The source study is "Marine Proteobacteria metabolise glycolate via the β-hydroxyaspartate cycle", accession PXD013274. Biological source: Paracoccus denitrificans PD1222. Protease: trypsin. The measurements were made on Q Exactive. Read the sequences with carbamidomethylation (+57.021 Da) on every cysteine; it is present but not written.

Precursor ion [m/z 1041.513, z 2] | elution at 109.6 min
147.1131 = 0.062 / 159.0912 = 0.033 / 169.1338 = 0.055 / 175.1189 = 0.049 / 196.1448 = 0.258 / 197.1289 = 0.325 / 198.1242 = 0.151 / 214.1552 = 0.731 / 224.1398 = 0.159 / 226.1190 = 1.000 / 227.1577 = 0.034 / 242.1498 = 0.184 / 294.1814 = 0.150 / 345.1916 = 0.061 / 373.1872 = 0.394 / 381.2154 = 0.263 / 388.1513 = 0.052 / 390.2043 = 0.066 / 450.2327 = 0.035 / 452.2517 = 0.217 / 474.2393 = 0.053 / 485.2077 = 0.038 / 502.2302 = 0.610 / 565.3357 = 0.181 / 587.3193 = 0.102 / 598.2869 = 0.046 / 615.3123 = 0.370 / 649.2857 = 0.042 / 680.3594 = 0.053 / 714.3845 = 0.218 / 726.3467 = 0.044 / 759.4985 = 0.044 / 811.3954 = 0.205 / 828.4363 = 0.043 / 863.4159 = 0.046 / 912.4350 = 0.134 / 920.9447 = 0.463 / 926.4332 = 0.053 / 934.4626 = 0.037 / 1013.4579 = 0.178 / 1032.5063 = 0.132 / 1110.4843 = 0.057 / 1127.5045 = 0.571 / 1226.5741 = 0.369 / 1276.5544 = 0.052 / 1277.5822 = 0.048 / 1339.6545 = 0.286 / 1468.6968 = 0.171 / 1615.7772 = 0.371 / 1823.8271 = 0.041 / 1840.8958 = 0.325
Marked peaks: {"147.1131": "y1", "294.1814": "y2", "381.2154": "y3", "452.2517": "y4", "565.3357": "y5", "680.3594": "y6", "811.3954": "y7", "926.4332": "y8", "1013.4579": "y9", "1127.5045": "y10", "1226.5741": "y11", "1339.6545": "y12", "1468.6968": "y13", "1615.7772": "y14", "1840.8958": "y16", "920.9447": "y16(2+)", "242.1498": "b2", "1110.4843": "y10-17", "863.4159": "y15-18(2+)", "1823.8271": "y16-17", "912.4350": "y16-17(2+)", "224.1398": "b2-18", "450.2327": "b4-17", "726.3467": "b6-17", "214.1552": "a2", "1032.5063": "precursor-18(2+)", "198.1242": "internal PQ-28", "226.1190": "internal PQ", "373.1872": "internal PQF", "390.2043": "internal FEL", "502.2302": "internal PQFE", "615.3123": "internal PQFEL", "714.3845": "internal PQFELV"}
Putative peptide: QIPQFELVNSDMDLASFK (prob. 99%)
Chemical formula: C93H144N22O30S
Calculated monoisotopic mass: 2081.0139 Da
Bonds covered: 15 of 17
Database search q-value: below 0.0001
Protein: Heme A synthase (ctaA, A1B8C2)
Position in protein: 93-110
Protein's organism: Paracoccus denitrificans
Precursor neutral mass: 2081.011 Da